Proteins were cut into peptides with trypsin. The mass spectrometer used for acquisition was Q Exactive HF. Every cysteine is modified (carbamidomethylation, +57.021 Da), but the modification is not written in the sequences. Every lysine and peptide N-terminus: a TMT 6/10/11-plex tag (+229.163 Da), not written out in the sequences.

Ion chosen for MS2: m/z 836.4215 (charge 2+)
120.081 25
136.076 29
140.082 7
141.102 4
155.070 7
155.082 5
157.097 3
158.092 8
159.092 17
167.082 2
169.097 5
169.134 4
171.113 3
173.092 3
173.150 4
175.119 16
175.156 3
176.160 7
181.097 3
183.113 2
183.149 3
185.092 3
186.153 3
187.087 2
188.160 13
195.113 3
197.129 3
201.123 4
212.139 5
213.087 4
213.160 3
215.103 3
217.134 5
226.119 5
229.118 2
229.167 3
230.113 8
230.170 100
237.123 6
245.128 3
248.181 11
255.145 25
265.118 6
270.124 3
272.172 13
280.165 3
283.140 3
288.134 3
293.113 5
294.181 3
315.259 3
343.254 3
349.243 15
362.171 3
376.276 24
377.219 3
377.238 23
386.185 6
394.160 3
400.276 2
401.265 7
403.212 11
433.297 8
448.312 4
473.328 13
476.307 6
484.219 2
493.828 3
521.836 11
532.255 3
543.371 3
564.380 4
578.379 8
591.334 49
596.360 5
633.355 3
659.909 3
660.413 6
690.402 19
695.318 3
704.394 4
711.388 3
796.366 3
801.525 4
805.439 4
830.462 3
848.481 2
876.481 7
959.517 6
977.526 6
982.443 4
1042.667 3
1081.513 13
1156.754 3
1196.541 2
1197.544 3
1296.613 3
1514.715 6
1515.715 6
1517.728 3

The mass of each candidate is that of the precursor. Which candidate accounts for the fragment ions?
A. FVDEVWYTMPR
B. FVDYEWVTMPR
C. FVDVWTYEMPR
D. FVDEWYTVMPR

C

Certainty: 0.99
Matched peaks: 230.170 cleaved tag, 591.334 b3, 136.076 immonium Y, 120.081 immonium F, 255.145 y2-NH3, 377.238 b1, 690.402 b4, 159.092 immonium W, 175.119 y1, 349.243 a1, 272.172 y2, 1081.513 y8, 403.212 y3, 158.092 y1-NH3, 876.481 b5, 386.185 y3-NH3, 237.123 int TY-CO, 265.118 int TY, 959.517 b6-H2O, 977.526 b6, 476.307 b2, 293.113 int YE, 982.443 y7, 448.312 a2, 796.366 y6, 695.318 y5, 215.103 int VD, 288.134 int WT, 394.160 int TYE, 270.124 int WT-H2O, 532.255 y4, 1197.544 y9 iso1, 848.481 a5, 1196.541 y9